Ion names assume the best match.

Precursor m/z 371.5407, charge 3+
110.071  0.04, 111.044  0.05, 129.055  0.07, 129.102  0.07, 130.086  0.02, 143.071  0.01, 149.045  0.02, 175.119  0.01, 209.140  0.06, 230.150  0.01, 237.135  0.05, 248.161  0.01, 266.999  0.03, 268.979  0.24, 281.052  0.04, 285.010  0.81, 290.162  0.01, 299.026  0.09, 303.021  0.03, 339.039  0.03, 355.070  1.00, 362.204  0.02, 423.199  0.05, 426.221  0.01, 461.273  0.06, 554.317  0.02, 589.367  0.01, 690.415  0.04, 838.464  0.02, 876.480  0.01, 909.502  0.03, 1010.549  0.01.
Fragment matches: [(110.071, "imm(H)"), (129.102, "y1-H2O"), (130.086, "y1-NH3"), (209.140, "a2"), (230.150, "y2-H2O"), (237.135, "b2"), (248.161, "y2"), (290.162, "b3-H2O"), (362.204, "y3"), (423.199, "b4"), (461.273, "y4"), (589.367, "y5"), (690.415, "y6"), (876.480, "y8")]
Candidate: HVADTKVNTK (highly likely)
Modifications: none; Chemical formula: C47H81N15O16; Monoisotopic mass: 1111.5986 Da; Error: +1.5 ppm; Cleavages seen: 6 of 9; Observed mass: 1111.600 Da

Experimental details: Species sampled: Homo sapiens. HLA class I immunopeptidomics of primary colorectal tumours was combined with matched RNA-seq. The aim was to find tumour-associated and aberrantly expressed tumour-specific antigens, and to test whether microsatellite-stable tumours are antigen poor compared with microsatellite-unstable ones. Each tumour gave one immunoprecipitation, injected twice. Sample details: material: primary tumor tissue (colon); clinical group: colorectal adenocarcinoma; extract: HLA class I peptides (W6/32 immunoprecipitation). Keep in mind that nobody digested this sample with a protease before measuring it. Acquisition instrument: Orbitrap Ascend.